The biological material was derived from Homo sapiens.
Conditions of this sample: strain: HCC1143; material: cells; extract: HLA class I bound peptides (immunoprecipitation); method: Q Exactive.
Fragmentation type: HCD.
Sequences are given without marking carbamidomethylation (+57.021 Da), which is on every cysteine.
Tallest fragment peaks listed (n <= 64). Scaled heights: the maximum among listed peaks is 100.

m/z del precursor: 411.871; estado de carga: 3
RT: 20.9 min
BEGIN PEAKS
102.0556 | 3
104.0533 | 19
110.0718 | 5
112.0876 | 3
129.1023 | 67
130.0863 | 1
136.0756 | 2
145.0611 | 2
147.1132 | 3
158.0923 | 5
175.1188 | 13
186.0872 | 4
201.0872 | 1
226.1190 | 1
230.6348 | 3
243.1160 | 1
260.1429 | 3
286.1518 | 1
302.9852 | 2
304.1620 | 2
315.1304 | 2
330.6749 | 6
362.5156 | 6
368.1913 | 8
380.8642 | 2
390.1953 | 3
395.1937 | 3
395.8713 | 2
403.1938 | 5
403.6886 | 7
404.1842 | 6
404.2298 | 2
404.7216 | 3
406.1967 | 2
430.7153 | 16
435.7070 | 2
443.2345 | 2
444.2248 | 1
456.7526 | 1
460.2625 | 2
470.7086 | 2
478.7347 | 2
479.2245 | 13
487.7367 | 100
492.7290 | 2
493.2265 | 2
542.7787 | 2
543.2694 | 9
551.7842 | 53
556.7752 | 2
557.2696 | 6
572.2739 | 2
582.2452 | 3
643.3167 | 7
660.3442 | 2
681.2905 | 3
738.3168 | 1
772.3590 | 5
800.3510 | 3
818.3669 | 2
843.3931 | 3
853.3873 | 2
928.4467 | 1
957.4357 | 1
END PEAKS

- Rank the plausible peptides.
  MKNAEAERER - confident

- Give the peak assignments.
  102.06 = imm E | 104.05 = imm M | 112.09 = imm R-NH3 | 158.09 = y1-NH3 | 175.12 = y1 | 186.09 = internal NA | 201.09 = internal AE | 230.63 = y3++ | 243.12 = b2-NH3 | 260.14 = b2 | 286.15 = y2-H2O | 304.16 = y2 | 315.13 = internal NAE | 330.67 = y5++ | 368.19 = y9+++ | 395.19 = y6++ | 406.20 = precursor-NH3+++ | 430.72 = y7++ | 443.23 = y3-NH3 | 460.26 = y3 | 478.73 = y8-H2O++ | 479.22 = y8-NH3++ | 487.74 = y8++ | 542.78 = y9-H2O++ | 543.27 = y9-NH3++ | 551.78 = y9++ | 572.27 = y4-NH3 | 643.32 = y5-NH3 | 660.34 = y5 | 772.36 = y6-NH3 | 843.39 = y7-NH3 | 957.44 = y8-NH3